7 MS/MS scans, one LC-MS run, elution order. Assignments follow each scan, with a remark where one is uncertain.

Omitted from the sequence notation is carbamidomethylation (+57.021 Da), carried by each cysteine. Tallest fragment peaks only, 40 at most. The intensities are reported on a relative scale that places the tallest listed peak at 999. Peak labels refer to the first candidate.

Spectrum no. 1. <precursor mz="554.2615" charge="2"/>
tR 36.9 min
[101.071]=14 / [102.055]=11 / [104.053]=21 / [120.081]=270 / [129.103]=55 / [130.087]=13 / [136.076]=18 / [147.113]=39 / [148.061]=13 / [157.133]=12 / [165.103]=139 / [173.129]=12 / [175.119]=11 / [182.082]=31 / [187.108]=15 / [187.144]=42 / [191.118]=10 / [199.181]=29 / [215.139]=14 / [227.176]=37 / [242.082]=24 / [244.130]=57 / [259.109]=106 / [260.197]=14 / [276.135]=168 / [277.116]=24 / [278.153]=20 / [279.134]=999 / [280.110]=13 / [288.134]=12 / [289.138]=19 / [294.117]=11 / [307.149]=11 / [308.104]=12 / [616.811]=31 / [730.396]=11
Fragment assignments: -
Sequence: unassigned
Precursor neutral mass: 1106.508 Da

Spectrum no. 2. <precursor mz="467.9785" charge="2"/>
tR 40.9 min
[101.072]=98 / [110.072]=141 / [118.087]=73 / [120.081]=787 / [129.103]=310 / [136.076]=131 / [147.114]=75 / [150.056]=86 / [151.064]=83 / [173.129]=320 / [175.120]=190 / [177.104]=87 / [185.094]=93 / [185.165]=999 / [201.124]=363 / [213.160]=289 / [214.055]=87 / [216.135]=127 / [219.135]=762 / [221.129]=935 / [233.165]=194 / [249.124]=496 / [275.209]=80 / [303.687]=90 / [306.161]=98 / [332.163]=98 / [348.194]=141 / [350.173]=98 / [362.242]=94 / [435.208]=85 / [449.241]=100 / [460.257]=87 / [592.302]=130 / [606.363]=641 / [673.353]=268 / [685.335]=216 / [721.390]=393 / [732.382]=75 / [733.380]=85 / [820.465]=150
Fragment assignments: -
Sequence: unknown
Precursor neutral mass: 933.942 Da

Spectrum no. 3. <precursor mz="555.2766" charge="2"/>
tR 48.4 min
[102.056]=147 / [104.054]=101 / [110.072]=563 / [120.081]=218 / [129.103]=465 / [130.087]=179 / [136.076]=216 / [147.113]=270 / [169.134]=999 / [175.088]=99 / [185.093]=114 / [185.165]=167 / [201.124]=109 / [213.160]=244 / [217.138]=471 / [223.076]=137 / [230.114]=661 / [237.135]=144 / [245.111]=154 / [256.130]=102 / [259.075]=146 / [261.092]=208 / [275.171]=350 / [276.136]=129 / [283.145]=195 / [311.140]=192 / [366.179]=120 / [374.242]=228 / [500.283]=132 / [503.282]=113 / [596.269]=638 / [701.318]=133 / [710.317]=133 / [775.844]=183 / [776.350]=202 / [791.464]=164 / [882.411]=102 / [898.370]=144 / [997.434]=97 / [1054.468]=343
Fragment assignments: -
Sequence: no reliable match
Precursor neutral mass: 1108.539 Da

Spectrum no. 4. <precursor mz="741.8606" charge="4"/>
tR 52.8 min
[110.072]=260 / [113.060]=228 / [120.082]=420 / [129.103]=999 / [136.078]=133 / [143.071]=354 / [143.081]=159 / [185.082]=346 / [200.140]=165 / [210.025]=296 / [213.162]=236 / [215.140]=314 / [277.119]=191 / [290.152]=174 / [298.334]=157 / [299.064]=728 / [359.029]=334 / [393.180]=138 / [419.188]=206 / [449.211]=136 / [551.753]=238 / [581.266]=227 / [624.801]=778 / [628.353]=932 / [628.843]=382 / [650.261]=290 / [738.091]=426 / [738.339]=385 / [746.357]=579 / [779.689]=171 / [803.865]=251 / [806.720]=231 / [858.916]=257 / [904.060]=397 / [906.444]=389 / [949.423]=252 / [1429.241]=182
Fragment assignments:
imm. H	110.072
imm. F	120.082
y1-H2O+	129.103
b2+	143.081
b3+	290.152
b4+	419.188
y12++	624.801
y23+++	806.720
b16++	858.916
y18++	949.423
Sequence: AAFEKPPVNIPEGHNDPGLHSDASHAEK, probability 60%
Precursor neutral mass: 2963.413 Da

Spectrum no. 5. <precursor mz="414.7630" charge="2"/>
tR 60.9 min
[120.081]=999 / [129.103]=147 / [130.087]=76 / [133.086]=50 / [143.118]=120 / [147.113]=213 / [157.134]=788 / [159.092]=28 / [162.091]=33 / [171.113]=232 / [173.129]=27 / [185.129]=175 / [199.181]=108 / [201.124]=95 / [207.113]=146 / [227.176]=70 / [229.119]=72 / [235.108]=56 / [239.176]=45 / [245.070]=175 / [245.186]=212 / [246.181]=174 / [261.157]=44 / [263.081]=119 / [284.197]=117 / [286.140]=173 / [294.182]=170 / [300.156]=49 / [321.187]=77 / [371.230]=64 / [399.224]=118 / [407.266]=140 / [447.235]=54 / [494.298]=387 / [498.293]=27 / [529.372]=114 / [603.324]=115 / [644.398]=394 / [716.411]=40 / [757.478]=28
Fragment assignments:
y1-H2O+	129.103
y1-NH3+	130.087
y1+	147.113
a2+	157.134
b2+	185.129
y2-NH3+	201.124
int(VIA)	284.197
b3+	300.156
a4+	371.230
b4+	399.224
b5+	498.293
y5+	529.372
y6+	644.398
y7+	757.478
Sequence: ALDVVIAK, probability 95%
Theoretical neutral mass: 827.5117 Da; Error: -0.2 ppm; Precursor neutral mass: 827.511 Da

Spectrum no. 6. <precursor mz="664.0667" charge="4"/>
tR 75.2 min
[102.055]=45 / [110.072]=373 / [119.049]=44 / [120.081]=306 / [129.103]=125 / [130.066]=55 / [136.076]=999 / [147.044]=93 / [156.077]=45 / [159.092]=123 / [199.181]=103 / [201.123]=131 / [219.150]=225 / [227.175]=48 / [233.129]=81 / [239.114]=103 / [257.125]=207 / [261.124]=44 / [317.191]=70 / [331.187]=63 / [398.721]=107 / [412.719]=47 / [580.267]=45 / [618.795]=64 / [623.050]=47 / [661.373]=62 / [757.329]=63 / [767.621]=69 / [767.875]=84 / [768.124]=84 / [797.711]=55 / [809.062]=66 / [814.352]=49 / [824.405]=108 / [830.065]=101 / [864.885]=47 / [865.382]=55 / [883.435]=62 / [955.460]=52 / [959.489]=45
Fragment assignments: -
Sequence: not identified
Precursor neutral mass: 2652.238 Da

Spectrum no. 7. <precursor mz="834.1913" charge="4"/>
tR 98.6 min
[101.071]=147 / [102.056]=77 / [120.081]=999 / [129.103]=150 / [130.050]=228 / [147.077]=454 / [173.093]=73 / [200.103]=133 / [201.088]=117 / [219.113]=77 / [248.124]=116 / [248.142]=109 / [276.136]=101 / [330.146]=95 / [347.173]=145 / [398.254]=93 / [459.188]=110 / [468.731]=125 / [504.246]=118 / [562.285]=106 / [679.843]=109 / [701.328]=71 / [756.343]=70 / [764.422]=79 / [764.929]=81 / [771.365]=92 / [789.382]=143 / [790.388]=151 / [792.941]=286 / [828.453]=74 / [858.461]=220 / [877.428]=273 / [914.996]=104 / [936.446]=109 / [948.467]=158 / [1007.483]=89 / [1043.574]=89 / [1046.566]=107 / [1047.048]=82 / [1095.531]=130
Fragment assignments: -
Sequence: no reliable match
Precursor neutral mass: 3332.736 Da

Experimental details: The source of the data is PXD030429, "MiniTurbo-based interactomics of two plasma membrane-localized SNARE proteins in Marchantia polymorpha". The biological material was derived from Marchantia polymorpha. Digestion: trypsin. Instrument: Q Exactive; fragmentation: HCD.